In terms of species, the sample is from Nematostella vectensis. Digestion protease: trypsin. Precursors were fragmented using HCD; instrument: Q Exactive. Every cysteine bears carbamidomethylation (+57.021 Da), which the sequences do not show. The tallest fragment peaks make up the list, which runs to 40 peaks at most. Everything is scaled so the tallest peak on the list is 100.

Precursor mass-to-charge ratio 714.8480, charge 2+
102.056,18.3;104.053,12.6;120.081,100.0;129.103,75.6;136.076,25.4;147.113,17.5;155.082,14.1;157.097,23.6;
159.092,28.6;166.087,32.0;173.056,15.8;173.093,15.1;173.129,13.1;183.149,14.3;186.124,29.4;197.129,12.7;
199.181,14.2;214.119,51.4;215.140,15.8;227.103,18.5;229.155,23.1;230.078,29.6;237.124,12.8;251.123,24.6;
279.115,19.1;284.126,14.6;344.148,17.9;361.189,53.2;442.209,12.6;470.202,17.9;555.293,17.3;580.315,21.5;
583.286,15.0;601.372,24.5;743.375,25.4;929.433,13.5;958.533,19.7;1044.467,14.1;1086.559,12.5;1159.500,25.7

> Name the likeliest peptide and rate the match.
GVLDDWYTANFK
Match probability: 0.99
Next best: none

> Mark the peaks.
120.081  imm F
129.103  a2
159.092  imm W
1159.500  y9
136.076  imm Y
743.375  y6
157.097  b2
580.315  y5
344.148  int. LDD
147.113  y1
1044.467  y8
929.433  y7

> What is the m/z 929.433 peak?
m/z 929.433 corresponds to y7, i.e. the last 7 residues (WYTANFK), charge 1+.

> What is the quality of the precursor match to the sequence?
The calculated m/z is 714.8433, so the error is +6.5 ppm.

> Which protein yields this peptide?
DUF885 domain-containing protein (NEMVEDRAFT_v1g219291, A7SY04), residues 283 to 294.